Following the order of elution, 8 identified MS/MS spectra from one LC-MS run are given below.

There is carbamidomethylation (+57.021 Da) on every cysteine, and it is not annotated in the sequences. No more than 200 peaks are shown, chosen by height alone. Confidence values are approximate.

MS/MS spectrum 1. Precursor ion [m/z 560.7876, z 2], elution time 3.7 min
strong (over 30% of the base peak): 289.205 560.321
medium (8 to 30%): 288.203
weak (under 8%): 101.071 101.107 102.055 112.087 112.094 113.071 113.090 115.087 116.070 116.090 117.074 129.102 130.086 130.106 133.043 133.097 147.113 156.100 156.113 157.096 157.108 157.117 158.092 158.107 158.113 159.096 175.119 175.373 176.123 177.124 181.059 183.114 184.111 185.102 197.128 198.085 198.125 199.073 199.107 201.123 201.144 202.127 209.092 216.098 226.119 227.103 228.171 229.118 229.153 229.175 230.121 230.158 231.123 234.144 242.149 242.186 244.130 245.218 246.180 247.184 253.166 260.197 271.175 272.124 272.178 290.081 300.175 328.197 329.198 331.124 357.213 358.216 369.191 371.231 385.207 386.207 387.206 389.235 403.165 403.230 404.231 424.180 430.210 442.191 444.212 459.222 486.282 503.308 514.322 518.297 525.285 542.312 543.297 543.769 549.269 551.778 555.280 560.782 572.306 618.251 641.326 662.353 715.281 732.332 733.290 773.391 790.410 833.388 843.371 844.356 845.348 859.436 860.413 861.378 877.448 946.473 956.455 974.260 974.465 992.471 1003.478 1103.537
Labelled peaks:
m/z 129.10: y(1)-H2O
m/z 992.47: y(8)
m/z 877.45: y(7)
m/z 260.20: y(2)
m/z 549.27: y(4)
m/z 147.11: y(1)
m/z 861.38: b(7)
m/z 662.35: y(5)
m/z 130.09: y(1)-NH3
m/z 572.31: b(5)
m/z 974.47: b(8)
m/z 244.13: b(2)
m/z 226.12: b(2)-H2O
m/z 227.10: b(2)-NH3
m/z 551.78: precursor-H2O^2
m/z 130.11: y(1)-H2O iso1
m/z 732.33: b(6)
m/z 389.24: y(3)
m/z 773.39: y(6)-NH3
m/z 442.19: b(4)-NH3
m/z 101.11: a(1)
m/z 371.23: y(3)-H2O
m/z 844.36: b(7)-NH3
m/z 555.28: b(5)-NH3
m/z 790.41: y(6)
m/z 459.22: b(4)
m/z 133.04: imm C(cam)
m/z 101.07: imm Q
m/z 242.19: y(2)-H2O
m/z 102.06: imm E
m/z 843.37: b(7)-H2O
m/z 956.46: b(8)-H2O
m/z 859.44: y(7)-H2O
m/z 860.41: y(7)-NH3
Interpretation: KDSQICELK [very likely]
PTMs: only the fixed ones | Calculated monoisotopic mass: 1119.5594 Da

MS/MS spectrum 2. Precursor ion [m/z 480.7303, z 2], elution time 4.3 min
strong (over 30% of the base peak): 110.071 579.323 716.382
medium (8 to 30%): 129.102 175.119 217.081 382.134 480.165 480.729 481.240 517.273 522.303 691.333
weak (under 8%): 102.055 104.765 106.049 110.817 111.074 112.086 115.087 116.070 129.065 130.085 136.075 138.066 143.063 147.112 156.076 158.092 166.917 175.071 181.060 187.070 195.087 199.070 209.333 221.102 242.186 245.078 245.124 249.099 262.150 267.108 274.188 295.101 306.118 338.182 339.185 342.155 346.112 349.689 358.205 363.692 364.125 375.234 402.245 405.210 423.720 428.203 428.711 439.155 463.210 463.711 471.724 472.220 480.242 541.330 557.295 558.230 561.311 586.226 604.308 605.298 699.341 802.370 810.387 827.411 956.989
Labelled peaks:
m/z 579.32: y(5)
m/z 716.38: y(6)
m/z 110.07: imm H
m/z 480.73: precursor^2
m/z 522.30: y(4)
m/z 175.12: y(1)
m/z 382.13: b(3)
m/z 217.08: a(2)
m/z 827.41: y(7)-H2O
m/z 195.09: int HG
m/z 364.13: b(3)-H2O
m/z 249.10: int EH-H2O
m/z 102.06: imm E
m/z 267.11: int EH
m/z 472.22: precursor-NH3^2
m/z 471.72: precursor-H2O^2
m/z 439.16: b(4)
m/z 158.09: y(1)-NH3
m/z 405.21: int GYIA
m/z 112.09: imm R-NH3
m/z 111.07: imm H iso1
m/z 245.08: b(2)
m/z 136.08: imm Y
Interpretation: DEHGYIAR [very likely]
PTMs: none | Calculated monoisotopic mass: 959.4461 Da

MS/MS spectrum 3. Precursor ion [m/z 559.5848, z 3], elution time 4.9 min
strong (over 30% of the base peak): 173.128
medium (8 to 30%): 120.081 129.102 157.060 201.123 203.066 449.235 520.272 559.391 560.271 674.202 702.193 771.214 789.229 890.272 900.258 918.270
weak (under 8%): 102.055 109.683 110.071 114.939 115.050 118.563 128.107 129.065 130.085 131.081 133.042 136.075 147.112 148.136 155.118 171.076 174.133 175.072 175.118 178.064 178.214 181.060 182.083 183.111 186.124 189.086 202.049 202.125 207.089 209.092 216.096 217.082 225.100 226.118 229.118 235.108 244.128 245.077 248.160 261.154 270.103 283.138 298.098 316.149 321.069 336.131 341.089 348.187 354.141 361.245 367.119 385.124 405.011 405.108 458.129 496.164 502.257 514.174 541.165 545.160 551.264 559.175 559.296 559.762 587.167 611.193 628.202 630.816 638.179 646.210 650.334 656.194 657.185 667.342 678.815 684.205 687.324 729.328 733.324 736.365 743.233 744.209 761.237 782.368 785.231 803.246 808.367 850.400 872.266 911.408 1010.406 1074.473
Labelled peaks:
m/z 449.24: y(4)
m/z 129.10: y(1)-H2O
m/z 120.08: imm F
m/z 520.27: y(5)
m/z 203.07: b(2)
m/z 175.07: a(2)
m/z 1074.47: y(9)
m/z 348.19: y(3)
m/z 667.34: y(6)
m/z 782.37: y(7)
m/z 1010.41: b(9)
m/z 147.11: y(1)
m/z 136.08: imm Y
m/z 102.06: imm E
m/z 687.32: y(12)^2
m/z 261.15: y(2)
m/z 729.33: y(13)-NH3^2
m/z 130.09: y(1)-NH3
m/z 911.41: y(8)
m/z 244.13: y(2)-NH3
m/z 502.26: y(5)-H2O
m/z 131.08: y(2)^2
Interpretation: SDTNGKYEDFATSNK [near certain]
PTMs: none | Calculated monoisotopic mass: 1675.7326 Da

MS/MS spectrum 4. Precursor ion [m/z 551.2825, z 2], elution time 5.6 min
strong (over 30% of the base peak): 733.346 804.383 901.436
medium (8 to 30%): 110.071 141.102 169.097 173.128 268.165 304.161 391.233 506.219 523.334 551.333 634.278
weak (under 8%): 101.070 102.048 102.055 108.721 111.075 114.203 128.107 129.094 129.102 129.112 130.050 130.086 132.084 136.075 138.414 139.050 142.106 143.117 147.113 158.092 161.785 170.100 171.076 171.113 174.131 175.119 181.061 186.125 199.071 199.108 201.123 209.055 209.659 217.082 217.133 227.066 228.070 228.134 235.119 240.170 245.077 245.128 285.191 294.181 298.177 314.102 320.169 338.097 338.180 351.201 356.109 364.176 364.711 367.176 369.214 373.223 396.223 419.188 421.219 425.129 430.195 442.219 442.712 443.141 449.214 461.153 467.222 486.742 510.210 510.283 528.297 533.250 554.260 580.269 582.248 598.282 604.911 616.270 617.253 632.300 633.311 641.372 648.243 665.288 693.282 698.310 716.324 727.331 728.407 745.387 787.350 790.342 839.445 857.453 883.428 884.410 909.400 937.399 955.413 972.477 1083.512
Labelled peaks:
m/z 901.44: y(8)
m/z 733.35: y(6)
m/z 804.38: y(7)
m/z 173.13: a(2)
m/z 634.28: y(5)
m/z 304.16: y(2)
m/z 169.10: int PA
m/z 141.10: int PA-CO
m/z 506.22: y(4)
m/z 268.17: int PAV
m/z 598.28: int PAVQSD
m/z 201.12: b(2)
m/z 227.07: int DE-H2O
m/z 175.12: y(1)
m/z 102.06: imm E
m/z 617.25: y(5)-NH3
m/z 217.08: int DE-CO
m/z 396.22: int PAVQ
m/z 245.08: int DE
m/z 616.27: y(5)-H2O
m/z 442.71: y(8)-NH3^2
m/z 419.19: y(3)
m/z 174.13: a(2) iso1
m/z 884.41: y(8)-NH3
m/z 170.10: int PA iso1
m/z 351.20: b(4)-H2O
m/z 228.13: int VQ
m/z 369.21: b(4)
m/z 298.18: b(3)
m/z 787.35: y(7)-NH3
m/z 367.18: y(6)^2
m/z 430.20: int VQSD
m/z 883.43: y(8)-H2O
m/z 143.12: int AV-CO
m/z 442.22: y(8)-H2O^2
m/z 142.11: int PA-CO iso1
m/z 716.32: y(6)-NH3
m/z 228.07: int DE-H2O iso1
m/z 171.11: int AV
m/z 129.11: imm R
m/z 158.09: y(1)-NH3
m/z 101.07: imm Q
Interpretation: SLPAVQSDER [near certain]
PTMs: none | Calculated monoisotopic mass: 1100.5462 Da

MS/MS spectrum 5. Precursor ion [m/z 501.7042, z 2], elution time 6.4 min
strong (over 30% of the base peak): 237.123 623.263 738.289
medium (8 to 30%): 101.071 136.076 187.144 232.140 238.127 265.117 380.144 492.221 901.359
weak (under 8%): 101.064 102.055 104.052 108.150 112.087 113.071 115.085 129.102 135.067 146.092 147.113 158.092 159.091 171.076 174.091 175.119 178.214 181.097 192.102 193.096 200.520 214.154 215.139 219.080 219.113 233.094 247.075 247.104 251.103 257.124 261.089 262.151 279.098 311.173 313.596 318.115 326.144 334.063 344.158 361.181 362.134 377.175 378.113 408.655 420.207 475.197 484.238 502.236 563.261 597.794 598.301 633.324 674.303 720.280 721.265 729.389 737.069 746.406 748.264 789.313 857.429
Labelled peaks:
m/z 738.29: y(6)
m/z 237.12: a(2)
m/z 623.26: y(5)
m/z 492.22: y(4)
m/z 136.08: imm Y
m/z 901.36: y(7)
m/z 232.14: y(2)
m/z 380.14: b(3)
m/z 238.13: a(2) iso1
m/z 265.12: b(2)
m/z 175.12: y(1)
m/z 361.18: y(3)
m/z 721.27: y(6)-NH3
m/z 279.10: int YD
m/z 247.08: int DM
m/z 261.09: int ME
m/z 158.09: y(1)-NH3
m/z 720.28: y(6)-H2O
m/z 378.11: int DMM
m/z 475.20: y(4)-NH3
m/z 233.09: int ME-CO
m/z 362.13: b(3)-H2O
m/z 251.10: int YD-CO
m/z 344.16: y(3)-NH3
m/z 112.09: imm R-NH3
m/z 102.06: imm E
m/z 104.05: imm M
m/z 247.10: b(2)-H2O
m/z 219.08: int DM-CO
Interpretation: TYDMMEGR [near certain]
PTMs: none | Calculated monoisotopic mass: 1001.3947 Da

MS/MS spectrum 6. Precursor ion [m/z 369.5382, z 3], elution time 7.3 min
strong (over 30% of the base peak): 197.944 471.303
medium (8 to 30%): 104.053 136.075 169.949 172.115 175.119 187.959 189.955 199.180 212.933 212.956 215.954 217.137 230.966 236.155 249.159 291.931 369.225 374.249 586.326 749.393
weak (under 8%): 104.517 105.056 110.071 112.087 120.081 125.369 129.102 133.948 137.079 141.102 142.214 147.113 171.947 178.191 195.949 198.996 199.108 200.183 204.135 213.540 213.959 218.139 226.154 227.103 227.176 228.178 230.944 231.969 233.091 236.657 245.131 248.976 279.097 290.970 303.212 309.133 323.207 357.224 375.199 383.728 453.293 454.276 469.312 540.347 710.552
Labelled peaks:
m/z 471.30: y(4)
m/z 217.14: a(2)
m/z 749.39: y(6)
m/z 175.12: y(1)
m/z 199.18: int LI-CO
m/z 104.05: imm M
m/z 136.08: imm Y
m/z 236.16: y(4)^2
m/z 374.25: y(3)
m/z 586.33: y(5)
m/z 454.28: y(4)-NH3
m/z 227.18: int LI
m/z 303.21: y(2)
m/z 245.13: b(2)
m/z 236.66: y(4)^2 iso1
m/z 279.10: int YD
m/z 200.18: int LI-CO iso1
m/z 218.14: a(2) iso1
m/z 357.22: y(3)-NH3
m/z 137.08: imm Y iso1
m/z 453.29: y(4)-H2O
m/z 228.18: int LI iso1
m/z 375.20: y(6)^2
m/z 105.06: imm M iso1
m/z 112.09: imm R-NH3
Interpretation: MLIYDPAKR [near certain]
PTMs: none | Calculated monoisotopic mass: 1105.5954 Da

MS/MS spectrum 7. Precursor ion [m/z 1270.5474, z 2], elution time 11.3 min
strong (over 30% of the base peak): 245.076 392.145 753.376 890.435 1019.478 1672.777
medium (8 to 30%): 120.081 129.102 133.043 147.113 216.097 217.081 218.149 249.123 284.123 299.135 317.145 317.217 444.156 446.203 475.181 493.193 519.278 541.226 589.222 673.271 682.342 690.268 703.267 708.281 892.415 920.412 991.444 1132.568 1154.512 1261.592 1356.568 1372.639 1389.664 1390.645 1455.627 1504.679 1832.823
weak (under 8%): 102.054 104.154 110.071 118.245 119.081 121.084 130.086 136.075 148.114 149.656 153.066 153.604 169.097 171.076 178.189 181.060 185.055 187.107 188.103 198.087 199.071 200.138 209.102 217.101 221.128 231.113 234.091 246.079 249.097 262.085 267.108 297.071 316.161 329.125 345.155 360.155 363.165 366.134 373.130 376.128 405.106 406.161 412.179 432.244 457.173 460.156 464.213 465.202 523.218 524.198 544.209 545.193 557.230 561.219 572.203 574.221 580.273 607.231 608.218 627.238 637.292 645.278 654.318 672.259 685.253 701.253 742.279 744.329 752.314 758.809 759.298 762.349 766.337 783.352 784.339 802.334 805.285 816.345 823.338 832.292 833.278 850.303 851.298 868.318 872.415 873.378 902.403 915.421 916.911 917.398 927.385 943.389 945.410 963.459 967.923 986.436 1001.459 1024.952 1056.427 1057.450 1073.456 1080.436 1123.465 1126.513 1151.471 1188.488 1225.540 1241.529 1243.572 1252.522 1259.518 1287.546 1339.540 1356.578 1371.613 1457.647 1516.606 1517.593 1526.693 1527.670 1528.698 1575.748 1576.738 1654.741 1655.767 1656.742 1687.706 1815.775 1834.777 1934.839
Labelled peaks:
m/z 1672.78: y(15)
m/z 245.08: b(2)
m/z 890.44: y(8)
m/z 753.38: y(7)
m/z 1019.48: y(9)
m/z 392.15: b(3)
m/z 690.27: b(6)-H2O
m/z 120.08: imm F
m/z 682.34: y(6)
m/z 708.28: b(6)
m/z 519.28: y(5)
m/z 493.19: b(4)
m/z 216.10: int TN
m/z 218.15: y(2)
m/z 1132.57: y(10)
m/z 541.23: int PADQE
m/z 475.18: b(4)-H2O
m/z 217.08: a(2)
m/z 317.22: y(3)
m/z 317.15: int TNT
m/z 1261.59: y(11)
m/z 1504.68: y(13)
m/z 1372.64: y(12)-NH3
m/z 147.11: y(1)
m/z 249.12: int FT
m/z 299.14: int TNT-H2O
m/z 1389.66: y(12)
m/z 589.22: b(5)-H2O
m/z 284.12: int PAD
m/z 1832.82: y(16)
m/z 444.16: int CPAD
m/z 133.04: imm C(cam)
m/z 129.10: y(1)-H2O
m/z 464.21: int FTNT
m/z 432.24: y(4)
m/z 1001.46: y(9)-H2O
m/z 329.13: int CPA
m/z 363.17: int FTN
m/z 1655.77: y(15)-NH3
m/z 412.18: int PADQ
m/z 231.11: int FT-H2O
m/z 916.91: y(16)^2
m/z 262.09: int TC
m/z 1815.78: y(16)-NH3
m/z 221.13: int FT-CO
m/z 110.07: imm H
m/z 246.08: b(2) iso1
m/z 345.16: int FTN-H2O
m/z 744.33: y(13)-NH3^2
m/z 850.30: b(7)-H2O
m/z 198.09: int TN-H2O
m/z 376.13: int NTC
m/z 130.09: y(1)-NH3
m/z 1188.49: b(21)-H2O^2
m/z 872.42: y(8)-H2O
m/z 209.10: int HA
m/z 607.23: b(5)
m/z 200.14: y(2)-H2O
m/z 267.11: int EH
m/z 868.32: b(7)
m/z 188.10: int TN-CO
m/z 249.10: int EH-H2O
m/z 217.10: int TN iso1
m/z 136.08: imm Y
m/z 121.08: imm F iso1
m/z 234.09: int TC-CO
m/z 148.11: y(1) iso1
m/z 169.10: int PA
m/z 102.05: imm E
Interpretation: DEFTNTCPADQEIEHAYSDVAK [near certain]
PTMs: only the fixed ones | Calculated monoisotopic mass: 2539.0809 Da

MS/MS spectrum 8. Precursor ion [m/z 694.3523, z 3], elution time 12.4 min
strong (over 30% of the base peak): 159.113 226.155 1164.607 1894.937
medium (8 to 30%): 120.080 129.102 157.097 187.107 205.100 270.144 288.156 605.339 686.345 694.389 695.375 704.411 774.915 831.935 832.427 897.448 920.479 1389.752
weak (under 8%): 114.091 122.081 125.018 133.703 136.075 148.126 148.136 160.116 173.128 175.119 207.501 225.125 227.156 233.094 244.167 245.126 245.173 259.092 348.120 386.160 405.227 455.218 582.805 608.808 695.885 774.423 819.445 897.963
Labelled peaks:
m/z 1164.61: y(10)
m/z 159.11: a(2)
m/z 226.16: int PK
m/z 1894.94: y(17)
m/z 187.11: b(2)
m/z 605.34: y(5)
m/z 1389.75: y(12)
m/z 205.10: int TM-CO
m/z 897.45: y(16)^2
m/z 831.94: y(15)^2
m/z 920.48: y(8)
m/z 120.08: imm F
m/z 288.16: b(3)
m/z 270.14: b(3)-H2O
m/z 704.41: y(6)
m/z 686.35: int PKPFTD
m/z 819.45: y(7)
m/z 582.81: y(10)^2
m/z 348.12: int TMD
m/z 160.12: a(2) iso1
m/z 774.42: y(14)^2
m/z 233.09: int TM
m/z 405.23: y(3)
m/z 245.13: int PF
m/z 175.12: y(1)
m/z 227.16: int PK iso1
Interpretation: SVTMDSAPKPFTDVSIVMR [near certain]
PTMs: none | Calculated monoisotopic mass: 2080.0333 Da

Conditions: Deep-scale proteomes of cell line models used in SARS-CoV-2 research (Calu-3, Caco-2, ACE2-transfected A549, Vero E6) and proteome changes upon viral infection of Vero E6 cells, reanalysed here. The proteins had been digested by trypsin. The spectra were recorded on Orbitrap Fusion Lumos.